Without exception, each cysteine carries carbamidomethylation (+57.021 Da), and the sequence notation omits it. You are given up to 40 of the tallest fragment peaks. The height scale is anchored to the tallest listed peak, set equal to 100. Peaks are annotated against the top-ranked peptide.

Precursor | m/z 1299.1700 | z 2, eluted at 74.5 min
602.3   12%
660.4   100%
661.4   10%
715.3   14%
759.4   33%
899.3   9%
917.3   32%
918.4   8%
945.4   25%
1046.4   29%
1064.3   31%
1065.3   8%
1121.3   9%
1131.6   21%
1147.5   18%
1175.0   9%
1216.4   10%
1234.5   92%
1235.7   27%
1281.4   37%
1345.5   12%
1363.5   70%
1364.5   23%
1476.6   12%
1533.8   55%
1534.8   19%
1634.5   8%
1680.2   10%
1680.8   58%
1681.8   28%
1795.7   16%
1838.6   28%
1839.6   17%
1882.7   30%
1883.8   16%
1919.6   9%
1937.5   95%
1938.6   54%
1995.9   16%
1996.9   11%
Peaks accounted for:
- b5, 602.3
- y6, 660.4
- y6 iso1, 661.4
- b6, 715.3
- y7, 759.4
- b8-H2O, 899.3
- b8, 917.3
- b8 iso1, 918.4
- y9, 945.4
- y10 or b9-H2O, 1046.4
- b9, 1064.3
- b9 iso1, 1065.3
- b10, 1121.3
- y21^2, 1131.6
- y11, 1147.5
- y22^2, 1175.0
- b11-H2O, 1216.4
- y12 or b11, 1234.5
- b12-H2O, 1345.5
- y13 or b12, 1363.5
- y14, 1476.6
- y15, 1533.8
- y15 iso1, 1534.8
- b15-H2O, 1634.5
- y16, 1680.8
- y16 iso1, 1681.8
- y17, 1795.7
- b17, 1838.6
- b17 iso1, 1839.6
- y18, 1882.7
- y18 iso1, 1883.8
- b18-H2O, 1919.6
- b18, 1937.5
- b18 iso1, 1938.6
- y19, 1995.9
- y19 iso1, 1996.9
First choice: TFSHELSDFGLESTTGEVPVVAIR[Label:13C(6)]
Match probability: 99%
PTMs: a heavy SILAC label on R24
Backbone bonds with an ion: 12 of 23
Taxon: Mus musculus
Order taken from the database: T1-F2, H4-E5, L11-S13, G16-E17, P19-R24

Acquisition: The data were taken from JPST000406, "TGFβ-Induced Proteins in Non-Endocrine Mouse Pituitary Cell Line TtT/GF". This one is from Mus musculus. Recorded for this sample: strain: TtT/GF; material: cultured cells; silac mix: vehicle (light) and SB431542 TGFβ receptor I inhibitor (heavy); fraction: fraction 3. The proteins had been digested by trypsin. Run on LTQ Orbitrap. Fragments were measured at unit resolution, so match them within 0.5 m/z.